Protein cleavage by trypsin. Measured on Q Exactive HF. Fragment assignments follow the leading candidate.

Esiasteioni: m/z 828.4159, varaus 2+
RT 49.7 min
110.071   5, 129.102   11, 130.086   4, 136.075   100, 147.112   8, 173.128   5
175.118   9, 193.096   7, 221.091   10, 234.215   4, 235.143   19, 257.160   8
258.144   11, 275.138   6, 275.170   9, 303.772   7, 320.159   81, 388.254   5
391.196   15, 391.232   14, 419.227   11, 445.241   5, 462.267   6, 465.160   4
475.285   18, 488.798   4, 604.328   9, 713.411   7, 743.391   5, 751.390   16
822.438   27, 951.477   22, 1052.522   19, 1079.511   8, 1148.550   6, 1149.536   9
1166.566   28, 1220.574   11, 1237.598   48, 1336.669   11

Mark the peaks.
[(129.102, "a_2+"), (130.086, "y_1-NH3+"), (136.075, "immonium Y"), (147.112, "y_1+"), (193.096, "internal-GY-CO"), (221.091, "internal-GY"), (257.160, "y_2-H2O+"), (258.144, "y_2-NH3+"), (275.170, "y_2+"), (320.159, "b_3+"), (388.254, "y_3+"), (391.196, "internal-GYVA"), (391.232, "a_4+"), (419.227, "b_4+"), (475.285, "y_4+"), (604.328, "y_5+"), (751.390, "y_6+"), (822.438, "y_7+"), (951.477, "y_8+"), (1148.550, "y_10-H2O+"), (1149.536, "y_10-NH3+"), (1166.566, "y_10+"), (1220.574, "y_11-NH3+"), (1237.598, "y_11+"), (1336.669, "y_12+")]

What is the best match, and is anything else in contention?
VGYVANTEAFESIQK [firm, 99%]

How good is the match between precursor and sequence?
Taking 828.4174 as the calculated m/z, the error equals -1.8 ppm.

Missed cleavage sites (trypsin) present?
Missed cleavages: none.

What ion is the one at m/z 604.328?
The signal at m/z 604.328 corresponds to y_5+, namely the last 5 residues (ESIQK), charge 1+.

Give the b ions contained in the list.
b3 and b4.